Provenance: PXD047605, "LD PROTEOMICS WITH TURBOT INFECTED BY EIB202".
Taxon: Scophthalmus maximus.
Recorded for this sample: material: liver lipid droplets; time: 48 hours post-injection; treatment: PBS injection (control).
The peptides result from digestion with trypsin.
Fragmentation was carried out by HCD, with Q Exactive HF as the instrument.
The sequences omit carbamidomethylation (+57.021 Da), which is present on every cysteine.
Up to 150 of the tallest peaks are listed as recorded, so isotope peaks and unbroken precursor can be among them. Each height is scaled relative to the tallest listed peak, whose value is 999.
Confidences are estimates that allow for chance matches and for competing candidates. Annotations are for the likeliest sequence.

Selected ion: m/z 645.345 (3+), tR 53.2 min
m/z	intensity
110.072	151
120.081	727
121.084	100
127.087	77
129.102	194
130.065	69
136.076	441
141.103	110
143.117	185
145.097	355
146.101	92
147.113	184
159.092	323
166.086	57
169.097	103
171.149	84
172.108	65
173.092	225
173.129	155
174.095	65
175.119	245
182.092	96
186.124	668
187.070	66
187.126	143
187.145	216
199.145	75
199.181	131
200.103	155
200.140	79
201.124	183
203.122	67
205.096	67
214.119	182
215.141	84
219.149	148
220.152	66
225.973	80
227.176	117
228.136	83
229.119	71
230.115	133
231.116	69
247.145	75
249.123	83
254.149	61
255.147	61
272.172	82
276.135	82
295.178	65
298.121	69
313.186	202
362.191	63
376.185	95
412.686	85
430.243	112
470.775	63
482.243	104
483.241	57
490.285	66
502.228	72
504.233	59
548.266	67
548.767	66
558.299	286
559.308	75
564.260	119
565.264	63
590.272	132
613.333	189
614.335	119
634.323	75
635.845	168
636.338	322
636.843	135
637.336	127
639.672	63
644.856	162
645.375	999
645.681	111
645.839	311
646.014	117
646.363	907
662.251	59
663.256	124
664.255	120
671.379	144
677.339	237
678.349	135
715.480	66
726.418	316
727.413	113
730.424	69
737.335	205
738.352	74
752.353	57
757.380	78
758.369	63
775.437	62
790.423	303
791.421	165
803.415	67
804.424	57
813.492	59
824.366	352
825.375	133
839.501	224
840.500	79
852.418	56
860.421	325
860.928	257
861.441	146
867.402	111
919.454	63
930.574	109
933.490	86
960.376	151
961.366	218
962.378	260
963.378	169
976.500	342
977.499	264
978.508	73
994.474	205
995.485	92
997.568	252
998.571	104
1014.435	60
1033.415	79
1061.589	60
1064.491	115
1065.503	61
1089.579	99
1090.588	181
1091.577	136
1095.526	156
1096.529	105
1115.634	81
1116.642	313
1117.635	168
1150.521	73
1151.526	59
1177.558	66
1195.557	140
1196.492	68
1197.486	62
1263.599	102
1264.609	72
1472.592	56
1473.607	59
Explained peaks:
y1 +R	175.119
y4 +YHD	590.272
y5 +F	737.335
y6 +S	824.366
y6++	412.686
y8 +GL	994.474
y9 +T	1095.526
y9++	548.266
b5	613.333
b6 +L	726.418
b7 +L	839.501
b8++ +T	470.775
b9 +G	997.568
y7-H2O	919.454
b2-NH3++	120.081
b9-H2O++	490.285
precursor-NH3+++	639.672
immonium H	110.072
immonium Y	136.076
y9++ 13C	548.767
b5 13C	614.335
y6 13C	825.375
b7 13C	840.500
y8 13C	995.485
b9 13C	998.571
y9 13C	1096.529
Assignment: VRDIELLTGLSFYHDR [firm]
Mods: none
Molecular formula: C87H136N24O26
Share of listed intensity explained: 21%
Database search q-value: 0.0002
Observed mass: 1933.013 Da
Probably co-isolated: TLDSWRDEFLIQASPR [z=3] - b2 215.141, y2 272.172, y4 430.243, y5 558.299, y6 671.379, b9 1150.521, b10 1263.599